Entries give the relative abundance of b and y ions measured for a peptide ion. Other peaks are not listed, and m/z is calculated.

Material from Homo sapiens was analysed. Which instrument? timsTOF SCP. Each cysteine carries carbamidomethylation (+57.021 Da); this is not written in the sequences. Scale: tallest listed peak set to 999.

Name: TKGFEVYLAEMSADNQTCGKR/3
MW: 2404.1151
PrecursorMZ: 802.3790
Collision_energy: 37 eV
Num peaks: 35
230.15 907 b2
287.17 520 b3
303.21 826 y2
360.24 703 y3
375.19 877 y6++
413.21 999 b7++
432.21 449 y7++
434.24 622 b4
489.72 714 y8++
505.27 459 b9++
520.27 744 y4
525.24 510 y9++
563.28 489 b5
568.76 897 y10++
621.31 928 y5
634.28 632 y11++
662.35 877 b6
678.83 877 b12++
698.80 642 y12++
734.32 398 y13++
749.37 764 y6
790.86 795 y14++
825.41 642 b7
863.42 612 y7
872.39 418 y15++
921.93 224 y16++
938.50 245 b8
978.44 418 y8
986.45 489 y17++
1009.54 367 b9
1049.48 265 y9
1051.96 591 b19++
1088.49 560 y19++
1136.51 336 y10
1138.58 357 b10

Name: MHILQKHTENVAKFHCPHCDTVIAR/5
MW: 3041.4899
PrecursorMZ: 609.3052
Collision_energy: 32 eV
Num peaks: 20
269.11 999 b2
359.24 384 y3
382.19 333 b3
458.31 412 y4
486.24 342 y8++
495.27 236 b4
534.77 250 y9++
559.36 301 y5
614.78 338 y10++
616.81 97 b10++
623.33 347 b5
666.35 42 b11++
674.38 402 y6
683.31 347 y11++
751.43 296 b6
756.85 171 y12++
820.89 180 y13++
834.41 259 y7
971.47 139 y8
1068.53 338 y9

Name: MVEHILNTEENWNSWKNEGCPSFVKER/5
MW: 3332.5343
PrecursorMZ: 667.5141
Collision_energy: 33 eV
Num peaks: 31
231.12 399 b2
304.16 202 y2
339.70 463 y5++
360.16 453 b3
383.22 359 y6++
419.22 551 b7++
431.74 792 y7++
432.26 546 y3
469.74 468 b8++
497.22 546 b4
511.76 561 y8++
531.32 674 y4
534.26 344 b9++
604.79 197 y10++
610.30 896 b5
661.81 108 y11++
678.39 600 y5
723.39 674 b6
725.86 502 y12++
765.43 285 y6
818.90 596 y13++
837.43 374 b7
862.41 153 y14++
862.48 999 y7
938.48 212 b8
1022.51 49 y8
1063.49 246 b17++
1069.50 246 y17++
1079.53 300 y9
1208.57 197 y10
1322.62 108 y11

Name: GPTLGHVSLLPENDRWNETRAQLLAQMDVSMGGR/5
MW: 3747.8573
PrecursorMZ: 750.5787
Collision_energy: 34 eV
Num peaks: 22
254.12 174 y5++
256.13 74 b3
289.16 303 y3
369.21 142 b4
420.20 364 y4
426.69 387 y8++
431.74 309 b9++
488.28 370 b10++
507.23 999 y5
563.29 110 b6
606.30 358 y6
658.35 322 b13++
662.36 139 b7
703.35 200 y13++
721.33 383 y7
749.39 158 b8
793.92 184 b15++
852.37 213 y8
862.48 268 b9
867.44 268 y16++
975.56 35 b10
980.43 106 y9

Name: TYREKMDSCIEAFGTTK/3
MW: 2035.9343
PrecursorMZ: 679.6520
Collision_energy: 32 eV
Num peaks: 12
349.21 530 y3
406.23 641 y4
462.72 999 b7++
506.23 253 b8++
553.30 296 y5
586.25 80 b9++
680.30 894 y12++
744.35 290 y13++
753.38 136 y7
866.46 278 y8
924.42 191 b7
1026.49 358 y9

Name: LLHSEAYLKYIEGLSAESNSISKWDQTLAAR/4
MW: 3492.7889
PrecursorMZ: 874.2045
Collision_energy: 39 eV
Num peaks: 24
246.16 312 y2
266.17 94 y5++
364.23 364 b3
430.28 187 y4
451.27 552 b4
531.32 468 y5
580.31 603 b5
609.83 281 b10++
644.85 531 y11++
651.35 302 b6
659.38 448 y6
730.89 999 b12++
745.39 500 y13++
759.40 718 b13++
774.41 281 y7
788.91 635 y14++
814.41 375 b7
888.95 448 y16++
927.49 375 b8
932.46 395 y17++
960.49 343 y8
1003.02 572 b18++
1017.52 219 y19++
1055.59 458 b9